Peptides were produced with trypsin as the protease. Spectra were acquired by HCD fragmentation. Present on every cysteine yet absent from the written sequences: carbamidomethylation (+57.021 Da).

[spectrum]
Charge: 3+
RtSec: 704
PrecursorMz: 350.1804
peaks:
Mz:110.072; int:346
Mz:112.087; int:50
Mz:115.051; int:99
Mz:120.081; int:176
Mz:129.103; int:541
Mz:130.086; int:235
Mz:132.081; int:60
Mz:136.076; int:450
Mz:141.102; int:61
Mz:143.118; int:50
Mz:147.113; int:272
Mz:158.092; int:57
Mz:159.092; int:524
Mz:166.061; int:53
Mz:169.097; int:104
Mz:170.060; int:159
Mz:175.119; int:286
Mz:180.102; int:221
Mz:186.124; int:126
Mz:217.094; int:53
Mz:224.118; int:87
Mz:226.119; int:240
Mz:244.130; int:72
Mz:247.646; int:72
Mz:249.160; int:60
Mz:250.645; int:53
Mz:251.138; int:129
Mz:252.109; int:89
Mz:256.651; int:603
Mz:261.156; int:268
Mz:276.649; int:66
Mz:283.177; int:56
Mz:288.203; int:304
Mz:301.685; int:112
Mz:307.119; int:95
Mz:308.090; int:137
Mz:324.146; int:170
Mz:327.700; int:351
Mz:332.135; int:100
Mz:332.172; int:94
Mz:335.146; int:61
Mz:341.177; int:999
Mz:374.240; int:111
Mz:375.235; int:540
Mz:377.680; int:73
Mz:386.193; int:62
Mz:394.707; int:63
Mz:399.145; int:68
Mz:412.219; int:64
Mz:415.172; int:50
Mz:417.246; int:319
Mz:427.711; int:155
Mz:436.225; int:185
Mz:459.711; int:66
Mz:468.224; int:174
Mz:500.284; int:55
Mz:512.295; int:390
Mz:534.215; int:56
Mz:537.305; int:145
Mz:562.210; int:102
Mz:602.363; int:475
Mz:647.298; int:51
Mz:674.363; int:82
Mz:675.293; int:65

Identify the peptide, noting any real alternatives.
LM(ox)NHYINK
Confidence: very strong, 99%

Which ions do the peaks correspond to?
y(1) = 147.113 | y(2) = 261.156 | y(3) = 374.240 | y(4) = 537.305 | y(5) = 674.363 | y(6)^2 = 394.707 | y(7)^2 = 468.224 | b(5) = 675.293 | y(1)-18 = 129.103 | y(1)-17 = 130.086 | y(2)-17 = 244.130 | y(6)-17^2 = 386.193 | y(7)-64^2 = 436.225 | y(7)-17^2 = 459.711 | a(5) = 647.298 | int(M(ox)NH) = 399.145 | int(NHY) = 415.172 | int(M(ox)NHY) = 562.210 | H immonium = 110.072 | Y immonium = 136.076

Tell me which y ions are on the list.
y1, y2, y3, y4, y5, y6 and y7.

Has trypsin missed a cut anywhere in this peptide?
No missed sites.